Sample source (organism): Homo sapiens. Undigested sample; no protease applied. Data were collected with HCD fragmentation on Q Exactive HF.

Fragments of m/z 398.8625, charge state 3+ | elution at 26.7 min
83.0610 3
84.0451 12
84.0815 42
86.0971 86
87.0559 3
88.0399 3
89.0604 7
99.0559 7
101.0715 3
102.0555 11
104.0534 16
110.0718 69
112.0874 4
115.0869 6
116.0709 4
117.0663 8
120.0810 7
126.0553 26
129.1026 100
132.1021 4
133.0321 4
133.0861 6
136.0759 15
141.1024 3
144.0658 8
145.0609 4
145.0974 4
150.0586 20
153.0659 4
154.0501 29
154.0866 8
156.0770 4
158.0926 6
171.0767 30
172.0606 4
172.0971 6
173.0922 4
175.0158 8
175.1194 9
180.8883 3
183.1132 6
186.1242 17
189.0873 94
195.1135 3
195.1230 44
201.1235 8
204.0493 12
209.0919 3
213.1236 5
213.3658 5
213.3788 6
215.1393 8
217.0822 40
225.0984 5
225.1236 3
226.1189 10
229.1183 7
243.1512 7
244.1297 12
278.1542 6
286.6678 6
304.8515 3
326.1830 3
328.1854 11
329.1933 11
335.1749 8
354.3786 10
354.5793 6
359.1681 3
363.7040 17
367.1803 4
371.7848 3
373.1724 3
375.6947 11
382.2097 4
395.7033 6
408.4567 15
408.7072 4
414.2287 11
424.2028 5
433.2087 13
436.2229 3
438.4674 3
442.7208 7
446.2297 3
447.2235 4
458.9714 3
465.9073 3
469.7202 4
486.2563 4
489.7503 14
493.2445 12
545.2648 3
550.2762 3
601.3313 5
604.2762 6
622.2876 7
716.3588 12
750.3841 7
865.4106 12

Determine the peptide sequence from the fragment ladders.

The 3+ precursor at m/z 398.8625 corresponds to a neutral mass of 1193.566 Da.

Take water plus a proton (19.018) as the start and read the y series from the C-terminus:
y1 150.0586: +131.0408 = M
y2 278.1542: +128.0956 = K
y3 335.1749: +57.0207 = G
y4 436.2229: +101.0480 = T
y5 493.2445: +57.0216 = G
y6 622.2876: +129.0431 = E
y7 750.3841: +128.0965 = K
y8 865.4106: +115.0265 = D
The last y ion falls 329.16 short of MH+, which corresponds to a gap (residues unknown)

Partial sequence: [gap 329.16]DKEGTGKM.

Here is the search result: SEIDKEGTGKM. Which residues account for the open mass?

329.16 Da is SEI, whose residues add up to 329.159.
The peptide's calculated mass is 1193.560 Da.

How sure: 0.99
Peak annotations: 84.0451 immonium E-H2O, 84.0815 immonium K-NH3, 86.0971 immonium L/I, 88.0399 immonium D, 102.0555 immonium E, 104.0534 immonium M, 150.0586 y1, 189.0873 a2, 217.0822 b2, 278.1542 y2, 335.1749 y3, 367.1803 y7-NH3++, 373.1724 internal DKE, 375.6947 y7++, 424.2028 y8-H2O++, 433.2087 y8++, 436.2229 y4, 486.2563 internal EIDK, 489.7503 y9++, 493.2445 y5, 545.2648 y10-H2O++, 604.2762 y6-H2O, 622.2876 y6, 750.3841 y7, 865.4106 y8